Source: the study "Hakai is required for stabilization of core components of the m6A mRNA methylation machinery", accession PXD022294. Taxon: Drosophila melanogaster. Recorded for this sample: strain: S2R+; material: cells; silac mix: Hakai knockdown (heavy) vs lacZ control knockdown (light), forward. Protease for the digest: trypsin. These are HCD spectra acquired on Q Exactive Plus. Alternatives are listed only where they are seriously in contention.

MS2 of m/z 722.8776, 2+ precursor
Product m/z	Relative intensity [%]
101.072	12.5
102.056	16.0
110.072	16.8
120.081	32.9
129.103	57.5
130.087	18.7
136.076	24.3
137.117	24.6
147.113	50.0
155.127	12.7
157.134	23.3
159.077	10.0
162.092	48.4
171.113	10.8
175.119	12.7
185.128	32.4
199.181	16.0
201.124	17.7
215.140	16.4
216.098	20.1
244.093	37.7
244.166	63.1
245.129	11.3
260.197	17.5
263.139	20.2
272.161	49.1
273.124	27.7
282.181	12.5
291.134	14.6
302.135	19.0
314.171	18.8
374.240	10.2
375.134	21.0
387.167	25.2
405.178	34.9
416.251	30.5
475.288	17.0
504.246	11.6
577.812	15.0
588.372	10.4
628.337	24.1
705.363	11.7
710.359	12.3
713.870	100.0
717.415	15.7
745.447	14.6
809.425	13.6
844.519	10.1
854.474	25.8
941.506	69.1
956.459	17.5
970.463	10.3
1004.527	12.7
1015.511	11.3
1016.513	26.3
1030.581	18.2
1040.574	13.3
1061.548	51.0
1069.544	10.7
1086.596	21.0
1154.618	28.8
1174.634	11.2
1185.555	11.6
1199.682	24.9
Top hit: (+42.01)-FTNVSHEITNLK
Confidence: probable
PTMs: acetylation on the N-terminus; Share of listed intensity explained: 52%; Backbone bonds with an ion: 11 of 11; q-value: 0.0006; Source protein: Nuclear pore complex protein Nup58 (Nup58, Q9VDV3); Position in protein: 347-358; Measured neutral mass: 1443.741 Da
Interpreted peaks: 147.113 = y1; 260.197 = y2; 374.240 = y3; 475.288 = y4; 588.372 = y5; 717.415 = y6; 854.474 = y7; 941.506 = y8; 1040.574 = y9; 1154.618 = y10; 577.812 = y10++; 628.337 = y11++; 291.134 = b2; 405.178 = b3; 504.246 = b4; 970.463 = b8; 1185.555 = b10; 129.103 = y1-H2O; 130.087 = y1-NH3; 273.124 = b2-H2O; 387.167 = b3-H2O; 162.092 = a1; 263.139 = a2; 713.870 = p-H2O++; 215.140 = int IT; 216.098 = int TN; 102.056 = imm. E; 110.072 = imm. H; 120.081 = imm. F